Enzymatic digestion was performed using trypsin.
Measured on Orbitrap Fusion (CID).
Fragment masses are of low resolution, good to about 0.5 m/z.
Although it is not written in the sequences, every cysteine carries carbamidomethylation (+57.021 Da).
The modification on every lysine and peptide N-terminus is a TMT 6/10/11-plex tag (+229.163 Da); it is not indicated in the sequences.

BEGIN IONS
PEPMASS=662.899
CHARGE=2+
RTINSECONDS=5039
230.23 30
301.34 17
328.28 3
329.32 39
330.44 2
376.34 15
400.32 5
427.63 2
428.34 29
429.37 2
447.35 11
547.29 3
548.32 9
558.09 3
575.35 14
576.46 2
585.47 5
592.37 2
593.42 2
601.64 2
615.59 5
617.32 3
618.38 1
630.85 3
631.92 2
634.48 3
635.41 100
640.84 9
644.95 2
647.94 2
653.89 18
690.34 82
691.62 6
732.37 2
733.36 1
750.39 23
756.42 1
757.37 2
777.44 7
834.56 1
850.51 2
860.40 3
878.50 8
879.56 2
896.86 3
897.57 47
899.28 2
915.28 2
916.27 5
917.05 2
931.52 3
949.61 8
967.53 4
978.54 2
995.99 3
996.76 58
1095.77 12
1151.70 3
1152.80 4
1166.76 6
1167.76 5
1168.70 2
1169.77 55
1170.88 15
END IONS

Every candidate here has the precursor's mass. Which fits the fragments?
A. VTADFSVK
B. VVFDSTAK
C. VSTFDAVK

Option: B; peptide: VVFDSTAK.

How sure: almost certain, 99%
Labelled peaks: a1 = 301.34, b1 = 329.32, y1 = 376.34, a2 = 400.32, b2 = 428.34, y2 = 447.35, y3 = 548.32, b3 = 575.35, b3 13C = 576.46, y4-H2O = 617.32, y4 = 635.41, prec-H2O(2+) = 653.89, b4 = 690.34, y5 = 750.39, b5 = 777.44, b6-H2O = 860.40, b6 = 878.50, y6 = 897.57, b7-H2O = 931.52, b7 = 949.61, y7-H2O = 978.54, y7 = 996.76